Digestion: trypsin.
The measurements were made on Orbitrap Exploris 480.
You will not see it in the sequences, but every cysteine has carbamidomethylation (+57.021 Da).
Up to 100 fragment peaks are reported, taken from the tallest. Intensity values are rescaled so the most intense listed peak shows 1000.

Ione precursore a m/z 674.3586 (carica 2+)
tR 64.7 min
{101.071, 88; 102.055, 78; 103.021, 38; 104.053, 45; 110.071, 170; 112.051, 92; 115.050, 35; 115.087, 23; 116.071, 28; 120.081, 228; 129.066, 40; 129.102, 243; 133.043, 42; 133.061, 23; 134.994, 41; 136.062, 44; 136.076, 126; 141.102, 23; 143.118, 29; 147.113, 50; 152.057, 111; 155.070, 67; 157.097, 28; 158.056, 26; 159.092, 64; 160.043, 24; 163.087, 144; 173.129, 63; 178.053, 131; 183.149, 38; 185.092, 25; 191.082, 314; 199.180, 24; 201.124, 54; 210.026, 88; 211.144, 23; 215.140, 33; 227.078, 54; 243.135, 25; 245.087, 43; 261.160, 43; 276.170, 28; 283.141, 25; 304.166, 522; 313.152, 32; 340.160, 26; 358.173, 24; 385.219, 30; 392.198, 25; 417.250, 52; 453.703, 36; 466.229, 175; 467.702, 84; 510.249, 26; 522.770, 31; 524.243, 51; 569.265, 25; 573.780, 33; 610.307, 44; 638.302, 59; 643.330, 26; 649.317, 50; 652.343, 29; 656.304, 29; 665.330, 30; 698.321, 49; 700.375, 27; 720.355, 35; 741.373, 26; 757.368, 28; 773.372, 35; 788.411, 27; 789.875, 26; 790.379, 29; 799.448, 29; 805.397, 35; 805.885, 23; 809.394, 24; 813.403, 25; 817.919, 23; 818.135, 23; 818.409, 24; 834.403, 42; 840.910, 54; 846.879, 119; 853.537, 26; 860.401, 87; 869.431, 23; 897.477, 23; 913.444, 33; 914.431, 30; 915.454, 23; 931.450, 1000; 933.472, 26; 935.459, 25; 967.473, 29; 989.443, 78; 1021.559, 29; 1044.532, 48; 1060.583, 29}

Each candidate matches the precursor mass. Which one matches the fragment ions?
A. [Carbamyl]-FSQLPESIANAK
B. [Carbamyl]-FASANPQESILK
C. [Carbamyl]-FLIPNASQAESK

Answer: C
Matched fragment ions of the b and y series: 2 for A, 2 for B and 11 for C.

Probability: 0.90
Labelled peaks: 101.071: immonium Q; 102.055: immonium E; 120.081: immonium F; 129.102: y1-H2O; 147.113: y1; 163.087: a1; 183.149: IP-CO internal; 191.082: b1; 211.144: IP internal; 276.170: a2; 283.141: PNA internal; 304.166: b2; 358.173: ASQA internal; 417.250: b3; 466.229: y9++; 522.770: y10++; 569.265: PNASQA internal; 649.317: y6; 720.355: y7; 834.403: y8; 913.444: y9-H2O; 914.431: y9-NH3; 931.450: y9; 1044.532: y10